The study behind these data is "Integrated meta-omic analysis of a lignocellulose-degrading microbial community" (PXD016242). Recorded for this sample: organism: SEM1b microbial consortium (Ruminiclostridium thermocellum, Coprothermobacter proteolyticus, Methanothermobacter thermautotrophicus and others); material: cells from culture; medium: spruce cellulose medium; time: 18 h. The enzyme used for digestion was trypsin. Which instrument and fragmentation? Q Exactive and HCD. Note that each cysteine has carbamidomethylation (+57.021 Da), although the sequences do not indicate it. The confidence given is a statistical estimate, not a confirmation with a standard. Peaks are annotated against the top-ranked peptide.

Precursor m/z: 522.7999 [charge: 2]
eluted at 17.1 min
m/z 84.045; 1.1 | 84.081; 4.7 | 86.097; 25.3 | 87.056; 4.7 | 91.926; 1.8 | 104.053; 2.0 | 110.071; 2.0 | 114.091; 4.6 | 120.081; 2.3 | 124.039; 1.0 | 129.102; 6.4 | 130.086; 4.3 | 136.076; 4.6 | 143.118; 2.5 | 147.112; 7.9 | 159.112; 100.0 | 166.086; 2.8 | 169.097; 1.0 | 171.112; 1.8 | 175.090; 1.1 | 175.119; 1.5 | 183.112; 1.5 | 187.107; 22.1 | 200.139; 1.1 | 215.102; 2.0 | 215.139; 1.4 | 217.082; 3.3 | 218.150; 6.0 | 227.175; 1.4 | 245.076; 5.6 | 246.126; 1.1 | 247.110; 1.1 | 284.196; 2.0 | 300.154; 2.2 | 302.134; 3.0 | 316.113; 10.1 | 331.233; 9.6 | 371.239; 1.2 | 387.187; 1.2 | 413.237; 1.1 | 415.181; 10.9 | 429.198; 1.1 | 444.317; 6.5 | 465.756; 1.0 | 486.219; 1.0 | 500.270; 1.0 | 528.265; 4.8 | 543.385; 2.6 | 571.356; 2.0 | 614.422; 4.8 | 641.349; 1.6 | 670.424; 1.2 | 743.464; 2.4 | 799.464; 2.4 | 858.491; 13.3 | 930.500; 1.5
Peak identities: immonium E-H2O (84.045), immonium K-NH3 (84.081), immonium L/I (86.097), y1-H2O (129.102), y1-NH3 (130.086), internal-AV-CO (143.118), y1 (147.112), a2 (159.112), b2-H2O (169.097), internal-AV (171.112), b2 (187.107), y2-H2O (200.139), internal-VD (215.102), internal-DE-CO (217.082), y2 (218.150), internal-IL (227.175), internal-DE (245.076), internal-AVI (284.196), internal-EAV (300.154), b3 (302.134), internal-DEA (316.113), y3 (331.233), internal-EAVI (413.237), internal-VDEA (415.181), y4 (444.317), y5 (543.385), y6 (614.422), y7 (743.464), y8 (858.491)
Candidate: SVDEAVILAK
Certainty: 0.99
Modifications: none
Calculated mass: 1043.5863 Da
Mass error: -1.0 ppm
Bonds covered: 8 of 9
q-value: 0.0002
Protein: Pyrimidine-nucleoside phosphorylase (Cthe_0678, A3DD84)
Residues the ladder does not order: S1-V2